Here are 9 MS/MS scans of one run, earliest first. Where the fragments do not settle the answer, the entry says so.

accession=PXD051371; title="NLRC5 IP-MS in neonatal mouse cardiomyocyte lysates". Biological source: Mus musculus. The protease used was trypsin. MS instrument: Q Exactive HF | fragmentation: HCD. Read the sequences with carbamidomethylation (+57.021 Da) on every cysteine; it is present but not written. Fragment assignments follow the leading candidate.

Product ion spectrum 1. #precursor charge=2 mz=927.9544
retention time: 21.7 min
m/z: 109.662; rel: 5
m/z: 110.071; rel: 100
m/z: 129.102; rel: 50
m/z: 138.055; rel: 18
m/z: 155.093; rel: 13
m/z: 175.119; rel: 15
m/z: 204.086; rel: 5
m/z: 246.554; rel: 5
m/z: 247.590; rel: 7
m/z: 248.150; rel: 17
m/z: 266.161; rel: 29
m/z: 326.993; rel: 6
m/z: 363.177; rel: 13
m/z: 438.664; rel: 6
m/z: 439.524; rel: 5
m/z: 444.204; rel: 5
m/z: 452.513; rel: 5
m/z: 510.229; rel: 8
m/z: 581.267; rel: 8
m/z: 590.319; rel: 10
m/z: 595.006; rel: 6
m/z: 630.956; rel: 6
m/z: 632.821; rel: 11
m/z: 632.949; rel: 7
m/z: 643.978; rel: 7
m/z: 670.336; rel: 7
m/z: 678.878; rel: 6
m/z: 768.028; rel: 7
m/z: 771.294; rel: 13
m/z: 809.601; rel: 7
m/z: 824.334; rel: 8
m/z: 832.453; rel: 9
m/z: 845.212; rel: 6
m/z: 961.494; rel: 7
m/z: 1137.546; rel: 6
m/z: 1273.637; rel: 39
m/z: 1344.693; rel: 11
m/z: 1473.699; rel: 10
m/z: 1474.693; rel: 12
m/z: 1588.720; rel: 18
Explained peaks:
175.119  y1 +R
590.319  y5
832.453  y7 +LE
961.494  y8 +E
1273.637  y11 +PSQ
1473.699  y13 +EA
266.161  b2 +HK
510.229  b4 +DE
581.267  b5 +A
248.150  b2-H2O
363.177  b3-H2O
110.071  H immonium
1474.693  y13 13C
Best hit: HKDEAPSQELELQSSR via the M+1 peak
Conf.: firm
Runners-up: -
Molecular formula: C76H124N24O30
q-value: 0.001
From protein: Supervillin (Svil, Q8K4L3)
Measured neutral mass: 1853.894 Da (M+1 peak)

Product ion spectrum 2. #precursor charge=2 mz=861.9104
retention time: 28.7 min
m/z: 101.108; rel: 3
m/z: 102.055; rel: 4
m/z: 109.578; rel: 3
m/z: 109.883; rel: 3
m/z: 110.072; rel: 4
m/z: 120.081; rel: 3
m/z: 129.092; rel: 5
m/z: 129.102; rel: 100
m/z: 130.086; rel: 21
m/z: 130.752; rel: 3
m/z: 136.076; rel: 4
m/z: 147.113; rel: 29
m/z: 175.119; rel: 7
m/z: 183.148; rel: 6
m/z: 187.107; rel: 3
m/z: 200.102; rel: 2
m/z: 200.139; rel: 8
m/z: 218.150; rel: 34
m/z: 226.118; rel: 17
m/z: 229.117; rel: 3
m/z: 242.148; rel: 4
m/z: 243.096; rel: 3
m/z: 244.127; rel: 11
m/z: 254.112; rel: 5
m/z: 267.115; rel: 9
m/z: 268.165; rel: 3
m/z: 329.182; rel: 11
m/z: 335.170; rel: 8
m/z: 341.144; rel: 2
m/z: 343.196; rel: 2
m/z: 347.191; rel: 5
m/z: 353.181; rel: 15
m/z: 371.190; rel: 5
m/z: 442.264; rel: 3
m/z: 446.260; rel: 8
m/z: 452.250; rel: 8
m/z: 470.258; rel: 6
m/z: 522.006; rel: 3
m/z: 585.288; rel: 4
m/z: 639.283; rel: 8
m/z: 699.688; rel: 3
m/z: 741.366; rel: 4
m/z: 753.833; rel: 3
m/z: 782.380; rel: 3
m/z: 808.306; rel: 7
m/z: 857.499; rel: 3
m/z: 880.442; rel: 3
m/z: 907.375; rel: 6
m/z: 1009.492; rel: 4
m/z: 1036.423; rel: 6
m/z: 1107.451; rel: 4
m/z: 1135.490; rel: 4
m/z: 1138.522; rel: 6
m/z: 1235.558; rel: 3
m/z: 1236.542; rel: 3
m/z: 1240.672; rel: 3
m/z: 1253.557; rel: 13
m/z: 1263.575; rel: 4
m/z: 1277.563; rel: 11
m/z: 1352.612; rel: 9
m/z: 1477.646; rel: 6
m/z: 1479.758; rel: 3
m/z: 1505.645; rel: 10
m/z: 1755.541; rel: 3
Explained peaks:
147.113  y1 +K
218.150  y2 +A
347.191  y3 +E
446.260  y4 +V
880.442  y7 +RYD
1009.492  y8 +E
1138.522  y9 +E
1253.557  y10 +D
1352.612  y11 +V
243.096  b2 +(fo)-VD
371.190  b3 +K
470.258  b4 +V
585.288  b5 +D
1277.563  b10
639.283  b10^2
129.102  y1-H2O
130.086  y1-NH3
200.139  y2-H2O
329.182  y3-H2O
1235.558  y10-H2O
1236.542  y10-NH3
353.181  b3-H2O
452.250  b4-H2O
343.196  a3
442.264  a4
229.117  internal VE
244.127  internal DK
101.108  K immonium
102.055  E immonium
136.076  Y immonium
Best hit: (fo)-VDKVDEERYDVEAK
Conf.: good
Runners-up: -
Molecular formula: C73H115N19O29
Precursor mass error: -2.6 ppm
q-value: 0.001
From protein: Troponin I, cardiac muscle (Tnni3, P48787)
Measured neutral mass: 1721.806 Da

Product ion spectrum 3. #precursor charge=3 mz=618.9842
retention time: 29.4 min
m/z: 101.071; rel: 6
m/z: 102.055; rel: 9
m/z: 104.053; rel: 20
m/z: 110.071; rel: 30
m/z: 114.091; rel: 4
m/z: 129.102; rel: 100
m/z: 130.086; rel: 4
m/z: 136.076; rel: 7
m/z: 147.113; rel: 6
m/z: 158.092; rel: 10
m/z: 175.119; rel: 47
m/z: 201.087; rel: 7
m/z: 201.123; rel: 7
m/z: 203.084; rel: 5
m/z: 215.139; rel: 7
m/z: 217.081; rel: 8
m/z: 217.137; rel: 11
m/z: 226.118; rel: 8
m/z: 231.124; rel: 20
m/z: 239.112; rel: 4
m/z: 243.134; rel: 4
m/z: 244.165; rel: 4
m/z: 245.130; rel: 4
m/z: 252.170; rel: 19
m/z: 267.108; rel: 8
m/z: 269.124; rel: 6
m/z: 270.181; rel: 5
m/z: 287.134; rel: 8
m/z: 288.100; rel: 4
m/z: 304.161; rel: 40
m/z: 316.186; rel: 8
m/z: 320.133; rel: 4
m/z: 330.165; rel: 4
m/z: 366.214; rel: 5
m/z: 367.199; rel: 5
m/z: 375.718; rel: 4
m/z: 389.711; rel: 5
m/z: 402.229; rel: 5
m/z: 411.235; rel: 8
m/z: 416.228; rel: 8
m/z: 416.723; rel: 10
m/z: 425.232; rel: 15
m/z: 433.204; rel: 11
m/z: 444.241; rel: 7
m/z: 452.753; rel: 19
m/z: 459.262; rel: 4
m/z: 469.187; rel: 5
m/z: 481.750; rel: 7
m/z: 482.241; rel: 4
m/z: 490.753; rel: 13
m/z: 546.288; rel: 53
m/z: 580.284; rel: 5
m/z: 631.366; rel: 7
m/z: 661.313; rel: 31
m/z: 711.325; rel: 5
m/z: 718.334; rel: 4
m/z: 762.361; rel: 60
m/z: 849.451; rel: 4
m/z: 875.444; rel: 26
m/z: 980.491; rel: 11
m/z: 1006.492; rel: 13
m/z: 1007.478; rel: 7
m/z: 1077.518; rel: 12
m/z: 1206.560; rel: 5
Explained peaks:
175.119  y1 +R
304.161  y2 +E
433.204  y3 +E
546.288  y4 +L
661.313  y5 +D
762.361  y6 +T
875.444  y7 +I
1006.492  y8 +M
1077.518  y9 +A
1206.560  y10 +E
270.181  b2 +(fo)-LK
389.711  b6^2
849.451  b7 +A
425.232  b7^2
980.491  b8 +M
490.753  b8^2
158.092  y1-NH3
287.134  y2-NH3
252.170  b2-H2O
366.214  b3-H2O
367.199  b3-NH3
631.366  b5-H2O
316.186  b5-H2O^2
416.228  b7-H2O^2
416.723  b7-NH3^2
481.750  b8-H2O^2
482.241  b8-NH3^2
114.091  a1
201.087  internal EA
203.084  internal AM
215.139  internal IT
217.081  internal TD
217.137  internal MI-CO
239.112  internal HE-CO
243.134  internal LE
245.130  internal MI
267.108  internal HE
330.165  internal ITD
469.187  internal HEAM
102.055  E immonium
104.053  M immonium
110.071  H immonium
Best hit: (fo)-LKNKHEAMITDLEER
Conf.: good
Runners-up: -
Molecular formula: C78H131N23O27S
Precursor mass error: +0.1 ppm
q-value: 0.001
From protein: Myosin-9 (Myh9, Q8VDD5)
Measured neutral mass: 1853.931 Da

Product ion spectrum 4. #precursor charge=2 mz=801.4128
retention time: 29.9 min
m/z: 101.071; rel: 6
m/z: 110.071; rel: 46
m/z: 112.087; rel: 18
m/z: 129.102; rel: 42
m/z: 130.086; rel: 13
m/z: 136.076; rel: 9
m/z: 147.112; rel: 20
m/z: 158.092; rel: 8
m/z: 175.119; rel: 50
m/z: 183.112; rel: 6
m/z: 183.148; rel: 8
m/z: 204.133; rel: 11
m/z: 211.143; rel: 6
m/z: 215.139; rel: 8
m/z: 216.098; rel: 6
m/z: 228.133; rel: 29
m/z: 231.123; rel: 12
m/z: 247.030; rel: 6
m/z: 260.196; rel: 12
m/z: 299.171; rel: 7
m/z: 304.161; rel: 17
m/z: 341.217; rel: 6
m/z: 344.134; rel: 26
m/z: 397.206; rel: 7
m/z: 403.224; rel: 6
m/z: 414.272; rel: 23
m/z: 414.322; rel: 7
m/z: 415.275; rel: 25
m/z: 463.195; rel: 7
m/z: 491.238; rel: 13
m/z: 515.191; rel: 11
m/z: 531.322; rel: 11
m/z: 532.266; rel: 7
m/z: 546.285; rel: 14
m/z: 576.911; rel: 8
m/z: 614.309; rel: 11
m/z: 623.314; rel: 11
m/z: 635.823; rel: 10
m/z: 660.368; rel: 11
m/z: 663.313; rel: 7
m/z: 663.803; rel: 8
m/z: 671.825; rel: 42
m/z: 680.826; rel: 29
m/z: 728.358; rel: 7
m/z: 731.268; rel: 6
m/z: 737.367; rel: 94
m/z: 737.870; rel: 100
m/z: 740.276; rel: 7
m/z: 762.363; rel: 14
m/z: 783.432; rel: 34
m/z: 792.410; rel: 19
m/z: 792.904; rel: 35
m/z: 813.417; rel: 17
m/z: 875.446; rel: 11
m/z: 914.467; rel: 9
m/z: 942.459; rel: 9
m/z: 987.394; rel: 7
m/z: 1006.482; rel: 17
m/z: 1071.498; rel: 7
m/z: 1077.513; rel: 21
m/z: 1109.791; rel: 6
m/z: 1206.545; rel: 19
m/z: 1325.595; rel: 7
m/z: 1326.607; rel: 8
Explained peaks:
147.112  y1 +K
260.196  y2 +L
531.322  y4 +RD
660.368  y5 +E
228.133  b3 +AGV
341.217  b4 +L
813.417  b8
942.459  b9 +E
1071.498  b10 +E
614.309  b11^2 +R
671.825  b12^2 +D
728.358  b13^2 +L
129.102  y1-H2O
130.086  y1-NH3
1325.595  b12-NH3
663.313  b12-NH3^2
101.071  a2
914.467  a9
792.410  precursor-H2O^2
792.904  precursor-NH3^2
110.071  H immonium
112.087  R-NH3 immonium
1326.607  b12-NH3 13C
Best hit: AGVLAHLEEERDLK, carrying a sodium ion in place of a proton (+21.982 Da) at an undetermined site
Conf.: good
Runners-up: -
Measured neutral mass: 1600.811 Da

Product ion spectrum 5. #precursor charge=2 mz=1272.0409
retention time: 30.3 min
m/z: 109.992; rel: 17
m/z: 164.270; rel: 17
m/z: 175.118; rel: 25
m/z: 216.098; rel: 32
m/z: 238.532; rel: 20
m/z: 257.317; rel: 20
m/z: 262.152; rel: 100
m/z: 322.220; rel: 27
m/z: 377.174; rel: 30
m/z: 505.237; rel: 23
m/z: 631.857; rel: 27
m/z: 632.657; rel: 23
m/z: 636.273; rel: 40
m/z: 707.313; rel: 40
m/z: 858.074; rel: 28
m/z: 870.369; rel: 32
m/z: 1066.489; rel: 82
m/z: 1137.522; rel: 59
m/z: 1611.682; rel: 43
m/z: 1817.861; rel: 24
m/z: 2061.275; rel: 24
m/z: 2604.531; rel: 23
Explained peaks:
175.118  y1 +R
262.152  y2 +S
377.174  y3 +D
505.237  y4 +Q
636.273  y5 +M
707.313  y6 +A
870.369  y7 +Y
1066.489  y9 +PV
1137.522  y10 +A
1611.682  y15
216.098  internal NT
Best hit: GQNTDSAEQSQGSDAPVYAMQDSR via the M+1 peak
Conf.: good
Runners-up: -
Molecular formula: C100H156N32O44S
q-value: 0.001
From protein: Xin actin-binding repeat-containing protein 1 (Xirp1, O70373)
Measured neutral mass: 2542.067 Da (M+1 peak)

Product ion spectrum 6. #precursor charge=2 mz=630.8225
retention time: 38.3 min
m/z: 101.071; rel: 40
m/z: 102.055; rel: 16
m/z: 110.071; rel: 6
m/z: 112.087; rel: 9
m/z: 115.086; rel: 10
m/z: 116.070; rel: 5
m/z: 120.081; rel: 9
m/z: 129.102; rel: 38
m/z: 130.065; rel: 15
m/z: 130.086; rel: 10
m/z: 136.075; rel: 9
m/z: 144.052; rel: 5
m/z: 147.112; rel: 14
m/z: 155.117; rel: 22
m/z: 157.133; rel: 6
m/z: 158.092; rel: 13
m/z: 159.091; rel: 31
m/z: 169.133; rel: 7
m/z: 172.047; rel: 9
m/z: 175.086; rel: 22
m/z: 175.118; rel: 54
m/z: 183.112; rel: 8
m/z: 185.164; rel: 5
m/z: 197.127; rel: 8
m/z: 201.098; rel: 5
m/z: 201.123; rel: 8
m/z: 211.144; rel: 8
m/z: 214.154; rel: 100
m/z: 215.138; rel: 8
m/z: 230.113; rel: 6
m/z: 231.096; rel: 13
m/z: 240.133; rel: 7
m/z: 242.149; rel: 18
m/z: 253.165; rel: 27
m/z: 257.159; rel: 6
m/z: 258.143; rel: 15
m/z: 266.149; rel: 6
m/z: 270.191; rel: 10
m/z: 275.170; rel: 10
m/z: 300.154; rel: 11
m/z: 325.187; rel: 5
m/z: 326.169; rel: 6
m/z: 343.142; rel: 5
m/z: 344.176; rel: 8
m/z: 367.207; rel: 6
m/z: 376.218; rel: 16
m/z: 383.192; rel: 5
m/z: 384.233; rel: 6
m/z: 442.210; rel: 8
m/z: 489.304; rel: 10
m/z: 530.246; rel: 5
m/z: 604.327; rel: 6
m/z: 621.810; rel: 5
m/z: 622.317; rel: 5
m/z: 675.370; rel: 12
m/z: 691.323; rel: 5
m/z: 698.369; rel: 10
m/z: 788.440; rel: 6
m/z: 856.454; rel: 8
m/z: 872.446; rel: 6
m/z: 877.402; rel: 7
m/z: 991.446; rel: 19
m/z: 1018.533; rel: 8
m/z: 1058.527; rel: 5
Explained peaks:
175.118  y1 +R
691.323  y4 +QW(ox)W
877.402  y5 +W
991.446  y6 +N
270.191  b2 +LR
384.233  b3 +N
698.369  b5 +WQ
158.092  y1-NH3
253.165  b2-NH3
367.207  b3-NH3
442.210  b6-NH3^2
621.810  precursor-H2O^2
101.071  Q immonium
112.087  R-NH3 immonium
159.091  W immonium
622.317  precursor-H2O^2 13C
Best hit: LRNWQW(ox)WR
Conf.: tentative
Runners-up: LRNWQWW(ox)R (speculative)
Measured neutral mass: 1259.630 Da

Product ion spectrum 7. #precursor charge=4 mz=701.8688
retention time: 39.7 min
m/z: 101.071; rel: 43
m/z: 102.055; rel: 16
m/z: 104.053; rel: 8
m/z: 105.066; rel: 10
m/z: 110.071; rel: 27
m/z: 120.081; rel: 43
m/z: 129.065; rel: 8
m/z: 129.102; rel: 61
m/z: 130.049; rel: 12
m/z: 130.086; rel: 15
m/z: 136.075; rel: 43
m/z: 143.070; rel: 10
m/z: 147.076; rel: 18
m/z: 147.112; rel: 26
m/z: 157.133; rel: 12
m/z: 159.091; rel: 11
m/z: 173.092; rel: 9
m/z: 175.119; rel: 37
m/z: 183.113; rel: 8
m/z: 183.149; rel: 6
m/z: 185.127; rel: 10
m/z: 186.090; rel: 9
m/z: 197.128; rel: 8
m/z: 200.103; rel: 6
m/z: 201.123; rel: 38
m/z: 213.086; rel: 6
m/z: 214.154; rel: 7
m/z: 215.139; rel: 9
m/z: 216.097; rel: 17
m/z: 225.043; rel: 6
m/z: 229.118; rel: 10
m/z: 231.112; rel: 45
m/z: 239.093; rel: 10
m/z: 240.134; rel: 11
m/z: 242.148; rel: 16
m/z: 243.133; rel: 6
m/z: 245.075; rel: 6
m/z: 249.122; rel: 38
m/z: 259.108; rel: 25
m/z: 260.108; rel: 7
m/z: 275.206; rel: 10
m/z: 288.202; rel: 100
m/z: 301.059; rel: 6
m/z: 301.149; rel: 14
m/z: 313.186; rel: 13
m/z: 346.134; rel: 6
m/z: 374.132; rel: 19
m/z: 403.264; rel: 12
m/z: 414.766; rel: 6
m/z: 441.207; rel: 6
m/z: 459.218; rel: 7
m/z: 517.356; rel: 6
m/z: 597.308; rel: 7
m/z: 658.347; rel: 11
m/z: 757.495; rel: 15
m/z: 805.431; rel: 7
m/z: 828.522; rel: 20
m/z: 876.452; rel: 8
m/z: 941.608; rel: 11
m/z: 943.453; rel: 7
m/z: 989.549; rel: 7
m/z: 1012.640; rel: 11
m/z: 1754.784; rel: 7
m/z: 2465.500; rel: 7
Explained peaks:
147.112  y1 +K
275.206  y2 +K
403.264  y3 +Q
757.495  y6 +LQL
828.522  y7 +A
414.766  y7^2
941.608  y8 +L
1012.640  y9 +A
129.102  y1-H2O
130.086  y1-NH3
805.431  y14-NH3^2
259.108  b2-H2O
374.132  b3-H2O
102.055  a1
249.122  a2
313.186  internal QAL
101.071  Q immonium
120.081  F immonium
Best hit: EFDISQQNSKIEDEQALALQLQKK via the M+1 peak
Conf.: good
Runners-up: -
Molecular formula: C121H199N33O43
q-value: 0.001
From protein: Myosin-6 (Myh6, Q02566)
Measured neutral mass: 2803.446 Da (M+1 peak)

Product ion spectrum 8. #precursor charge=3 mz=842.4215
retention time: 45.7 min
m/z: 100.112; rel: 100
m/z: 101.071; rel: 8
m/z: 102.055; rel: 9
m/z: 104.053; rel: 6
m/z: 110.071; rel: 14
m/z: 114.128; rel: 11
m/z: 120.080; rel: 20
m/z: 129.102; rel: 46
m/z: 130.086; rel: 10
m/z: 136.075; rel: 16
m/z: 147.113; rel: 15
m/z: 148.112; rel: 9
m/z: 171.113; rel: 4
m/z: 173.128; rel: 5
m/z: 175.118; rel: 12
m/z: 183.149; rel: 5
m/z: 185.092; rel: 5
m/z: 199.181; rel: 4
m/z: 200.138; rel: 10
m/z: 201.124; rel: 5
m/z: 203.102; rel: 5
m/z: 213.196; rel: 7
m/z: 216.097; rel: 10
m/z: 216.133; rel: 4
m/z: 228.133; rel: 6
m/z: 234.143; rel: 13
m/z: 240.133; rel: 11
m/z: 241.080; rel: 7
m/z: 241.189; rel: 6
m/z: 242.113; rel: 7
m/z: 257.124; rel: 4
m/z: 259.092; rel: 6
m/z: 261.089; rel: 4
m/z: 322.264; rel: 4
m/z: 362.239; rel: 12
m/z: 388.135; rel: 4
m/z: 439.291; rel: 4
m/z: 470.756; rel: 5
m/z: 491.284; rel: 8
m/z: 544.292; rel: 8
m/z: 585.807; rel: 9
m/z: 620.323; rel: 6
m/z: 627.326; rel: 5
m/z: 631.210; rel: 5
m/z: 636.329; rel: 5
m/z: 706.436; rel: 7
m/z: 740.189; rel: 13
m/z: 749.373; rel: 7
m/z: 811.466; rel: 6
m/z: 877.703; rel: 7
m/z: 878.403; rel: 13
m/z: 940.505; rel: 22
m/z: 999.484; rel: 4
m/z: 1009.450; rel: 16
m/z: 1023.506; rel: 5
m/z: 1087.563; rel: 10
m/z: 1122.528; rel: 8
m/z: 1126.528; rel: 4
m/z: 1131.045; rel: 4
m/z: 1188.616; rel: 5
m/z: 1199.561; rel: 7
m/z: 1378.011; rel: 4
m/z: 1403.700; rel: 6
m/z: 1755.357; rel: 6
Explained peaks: nothing assigned
Best hit: unknown
Measured neutral mass: 2524.243 Da

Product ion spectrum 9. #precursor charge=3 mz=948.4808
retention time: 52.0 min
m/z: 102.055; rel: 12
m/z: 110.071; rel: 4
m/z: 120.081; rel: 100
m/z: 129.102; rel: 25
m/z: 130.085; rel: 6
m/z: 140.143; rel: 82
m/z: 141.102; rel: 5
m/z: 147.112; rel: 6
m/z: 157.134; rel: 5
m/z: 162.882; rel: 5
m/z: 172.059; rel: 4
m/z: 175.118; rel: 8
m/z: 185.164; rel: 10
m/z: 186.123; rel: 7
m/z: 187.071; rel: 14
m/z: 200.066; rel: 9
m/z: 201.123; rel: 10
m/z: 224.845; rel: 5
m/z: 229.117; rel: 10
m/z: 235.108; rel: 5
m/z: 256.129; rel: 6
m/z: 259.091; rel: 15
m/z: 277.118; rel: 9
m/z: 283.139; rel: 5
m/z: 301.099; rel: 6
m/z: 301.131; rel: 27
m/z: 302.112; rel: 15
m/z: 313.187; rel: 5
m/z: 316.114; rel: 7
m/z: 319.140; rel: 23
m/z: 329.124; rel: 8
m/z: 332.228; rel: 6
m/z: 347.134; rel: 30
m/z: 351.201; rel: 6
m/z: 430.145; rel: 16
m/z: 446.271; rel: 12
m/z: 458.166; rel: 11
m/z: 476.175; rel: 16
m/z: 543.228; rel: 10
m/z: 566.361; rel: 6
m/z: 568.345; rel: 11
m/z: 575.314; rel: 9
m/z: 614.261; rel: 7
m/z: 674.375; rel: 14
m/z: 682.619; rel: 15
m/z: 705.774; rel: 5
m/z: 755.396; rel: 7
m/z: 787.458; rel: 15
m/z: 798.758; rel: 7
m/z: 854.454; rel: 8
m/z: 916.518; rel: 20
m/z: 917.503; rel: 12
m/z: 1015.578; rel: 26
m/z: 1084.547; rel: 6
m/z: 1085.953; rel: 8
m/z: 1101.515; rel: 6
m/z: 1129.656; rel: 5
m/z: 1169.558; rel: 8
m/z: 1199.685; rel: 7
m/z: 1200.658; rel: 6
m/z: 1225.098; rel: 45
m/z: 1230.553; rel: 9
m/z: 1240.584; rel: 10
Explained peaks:
147.112  y1 +K
332.228  y3 +GK
446.271  y4 +N
575.314  y5 +E
674.375  y6 +V
787.458  y7 +L
916.518  y8 +E
1015.578  y9 +V
1199.685  y11 +AI
200.066  b2 +(fo)-NG
347.134  b3 +F
476.175  b4 +E
1101.515  b10
1230.553  b11 +E
129.102  y1-H2O
130.085  y1-NH3
329.124  b3-H2O
458.166  b4-H2O
319.140  a3
256.129  internal PAS
316.114  internal GEE
102.055  E immonium
120.081  F immonium
Best hit: (fo)-NGFEPASLKEEVGEEAIVELVENGKK
Conf.: fair
Runners-up: -
Measured neutral mass: 2842.421 Da